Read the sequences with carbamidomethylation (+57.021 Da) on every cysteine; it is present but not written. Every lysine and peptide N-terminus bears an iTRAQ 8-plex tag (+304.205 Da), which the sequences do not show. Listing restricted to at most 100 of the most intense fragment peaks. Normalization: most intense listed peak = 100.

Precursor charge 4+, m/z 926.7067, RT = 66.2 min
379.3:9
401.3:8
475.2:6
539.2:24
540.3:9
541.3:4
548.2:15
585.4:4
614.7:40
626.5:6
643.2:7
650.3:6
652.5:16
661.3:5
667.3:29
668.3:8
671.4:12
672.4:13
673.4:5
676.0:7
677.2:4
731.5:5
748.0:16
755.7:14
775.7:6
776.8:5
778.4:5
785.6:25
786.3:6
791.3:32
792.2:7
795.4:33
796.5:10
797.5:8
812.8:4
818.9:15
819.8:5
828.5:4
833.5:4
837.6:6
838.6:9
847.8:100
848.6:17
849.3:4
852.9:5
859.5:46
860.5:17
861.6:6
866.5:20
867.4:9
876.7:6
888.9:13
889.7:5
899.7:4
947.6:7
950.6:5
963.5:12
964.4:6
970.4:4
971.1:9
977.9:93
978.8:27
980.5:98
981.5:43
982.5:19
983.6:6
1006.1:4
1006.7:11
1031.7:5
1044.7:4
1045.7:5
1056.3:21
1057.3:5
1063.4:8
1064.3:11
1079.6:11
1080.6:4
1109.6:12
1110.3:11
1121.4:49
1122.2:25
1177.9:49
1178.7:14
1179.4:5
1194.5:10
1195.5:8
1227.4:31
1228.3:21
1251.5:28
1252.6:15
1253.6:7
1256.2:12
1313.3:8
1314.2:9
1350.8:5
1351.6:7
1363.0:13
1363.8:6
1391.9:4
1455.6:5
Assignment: SALQAIGVEAHQAIM[Oxidation]IGDDIVGDVGGAQQCGM[Oxidation]R
Estimated probability: 99%
PTMs: oxidation on M15 and oxidation on M32; Elemental formula: C146[13C]7H255N46[15N]O53S3; Matched intensity: 53%; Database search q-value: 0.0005; Precursor neutral mass: 3702.798 Da
Peak labels:
b14^2 or y16^2 847.8
y9 980.5
b16^2 977.9
b20^2 1177.9
b19^2 1121.4
y9 isotope 981.5
y6 795.4
b13^2 791.3
b21^2 1227.4
y5 667.3
y12 1251.5
y4 539.2
y7 866.5
y12 isotope 1252.6
b12^2 755.7
b24^2 1363.0
y10 1079.6
y6 isotope 796.5
y11 1194.5
y7 isotope 867.4
y4 isotope 540.3
y3 379.3
b23^2 1313.3
y5 isotope 668.3
y11 isotope 1195.5
y12^2 626.5
y5-17 650.3
y13 1350.8
y10 isotope 1080.6
b8 1044.7

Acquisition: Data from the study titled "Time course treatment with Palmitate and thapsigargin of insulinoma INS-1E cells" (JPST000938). The sample was sourced from Rattus rattus. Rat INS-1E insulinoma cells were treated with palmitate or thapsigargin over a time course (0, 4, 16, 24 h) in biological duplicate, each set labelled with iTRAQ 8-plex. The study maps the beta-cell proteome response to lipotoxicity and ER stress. Sample details: material: INS-1E insulinoma cells; strain: INS-1E. Digestion was done with trypsin. Fragment spectra were generated by CID and measured on LTQ Orbitrap Velos. MS2 resolution: low (0.5 m/z tolerance).